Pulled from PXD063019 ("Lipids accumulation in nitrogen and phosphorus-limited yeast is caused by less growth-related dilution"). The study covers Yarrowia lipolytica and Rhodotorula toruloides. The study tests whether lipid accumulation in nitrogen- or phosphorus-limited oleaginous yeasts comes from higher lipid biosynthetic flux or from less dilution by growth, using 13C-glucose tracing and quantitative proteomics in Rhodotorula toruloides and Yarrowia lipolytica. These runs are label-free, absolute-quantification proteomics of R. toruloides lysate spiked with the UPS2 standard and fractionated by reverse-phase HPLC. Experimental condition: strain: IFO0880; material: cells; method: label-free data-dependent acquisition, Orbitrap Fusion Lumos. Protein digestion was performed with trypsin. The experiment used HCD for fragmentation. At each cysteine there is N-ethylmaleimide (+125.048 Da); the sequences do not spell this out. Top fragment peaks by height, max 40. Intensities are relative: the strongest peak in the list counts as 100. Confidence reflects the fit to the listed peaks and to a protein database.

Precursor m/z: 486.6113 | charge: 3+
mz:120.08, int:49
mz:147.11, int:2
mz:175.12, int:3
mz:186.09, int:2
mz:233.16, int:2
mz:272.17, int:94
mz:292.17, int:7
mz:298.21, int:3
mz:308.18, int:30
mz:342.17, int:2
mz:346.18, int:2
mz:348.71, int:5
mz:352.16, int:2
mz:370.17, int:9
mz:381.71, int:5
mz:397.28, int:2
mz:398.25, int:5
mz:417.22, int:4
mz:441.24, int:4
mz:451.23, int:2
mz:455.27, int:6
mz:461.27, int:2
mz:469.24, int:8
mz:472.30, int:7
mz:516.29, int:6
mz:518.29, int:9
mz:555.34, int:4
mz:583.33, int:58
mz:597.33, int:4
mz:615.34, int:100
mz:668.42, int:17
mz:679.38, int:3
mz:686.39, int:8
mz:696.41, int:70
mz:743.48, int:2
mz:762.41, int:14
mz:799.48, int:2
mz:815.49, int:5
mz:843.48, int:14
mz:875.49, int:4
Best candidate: RGALGQLFPGSGAVK
Assignment confidence: secure
Modifications: none
Formula: C65H108N20O18
Precursor error: -2.0 ppm
Backbone bonds with an ion: 8 of 14
Ion assignments:
| m/z | ion |
|---|---|
| 147.11 | y1 |
| 461.27 | y5 |
| 518.29 | y6 |
| 615.34 | y7 |
| 308.18 | y7(2+) |
| 762.41 | y8 |
| 381.71 | y8(2+) |
| 875.49 | y9 |
| 398.25 | b4 |
| 455.27 | b5 |
| 583.33 | b6 |
| 292.17 | b6(2+) |
| 696.41 | b7 |
| 348.71 | b7(2+) |
| 843.48 | b8 |
| 597.33 | y7-18 |
| 679.38 | b7-17 |
| 555.34 | a6 |
| 668.42 | a7 |
| 815.49 | a8 |
| 186.09 | internal GQ |
| 370.17 | internal PGSGA |
| 469.24 | internal PGSGAV |
| 120.08 | imm F |